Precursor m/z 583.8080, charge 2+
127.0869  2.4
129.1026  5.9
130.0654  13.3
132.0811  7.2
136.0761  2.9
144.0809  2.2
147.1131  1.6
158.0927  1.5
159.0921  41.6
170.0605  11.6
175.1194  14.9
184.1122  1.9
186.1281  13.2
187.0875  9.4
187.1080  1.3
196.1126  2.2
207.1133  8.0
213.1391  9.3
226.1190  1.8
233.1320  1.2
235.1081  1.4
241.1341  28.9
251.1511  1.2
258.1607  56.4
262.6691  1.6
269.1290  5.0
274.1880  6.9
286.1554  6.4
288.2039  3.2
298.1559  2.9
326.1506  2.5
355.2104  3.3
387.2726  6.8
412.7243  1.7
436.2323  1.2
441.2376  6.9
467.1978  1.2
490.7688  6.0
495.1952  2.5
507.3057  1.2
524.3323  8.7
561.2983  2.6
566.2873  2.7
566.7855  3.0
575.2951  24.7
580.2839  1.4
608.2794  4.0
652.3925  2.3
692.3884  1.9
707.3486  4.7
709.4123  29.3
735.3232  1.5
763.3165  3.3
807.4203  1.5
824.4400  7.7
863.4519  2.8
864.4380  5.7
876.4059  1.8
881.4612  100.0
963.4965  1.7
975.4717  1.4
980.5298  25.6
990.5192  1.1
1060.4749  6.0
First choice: WVGNGEHIVR, probability 0.99
Mods: none
Monoisotopic mass: 1165.5992 Da
From protein: Uncharacterized protein (A0A8R1WFA7)
Residues: 85-94
Organism: Bombyx mori
Termini: one end was not made by the enzyme
Order not shown by the fragments: N4-E6
Fragment matches: y1-NH3 158.0927 | immonium W 159.0921 | y1 175.1194 | int(HI) 251.1511 | a2 258.1607 | y2 274.1880 | b2 286.1554 | y3 387.2726 | y7(2+) 412.7243 | y8(2+) 441.2376 | y9(2+) 490.7688 | y4-NH3 507.3057 | y4 524.3323 | precursor-NH3(2+) 575.2951 | y6-H2O 692.3884 | b7-NH3 763.3165 | y7-NH3 807.4203 | y7 824.4400 | y8-H2O 863.4519 | y8-NH3 864.4380 | b8-NH3 876.4059 | y8 881.4612 | y9-NH3 963.4965 | b9-NH3 975.4717 | y9 980.5298

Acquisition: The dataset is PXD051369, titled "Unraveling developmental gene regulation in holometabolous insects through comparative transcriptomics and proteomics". The sample under study is from Bombyx mori. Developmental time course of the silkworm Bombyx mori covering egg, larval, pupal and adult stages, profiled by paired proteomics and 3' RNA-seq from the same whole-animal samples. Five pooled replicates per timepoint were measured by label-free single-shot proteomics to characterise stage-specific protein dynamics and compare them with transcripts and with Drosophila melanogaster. Sample conditions: material: whole animal; time: pupa, day 3 post-pupation; stage: pupa. Proteins were cut into peptides with trypsin. Setup: Orbitrap Exploris 480, HCD.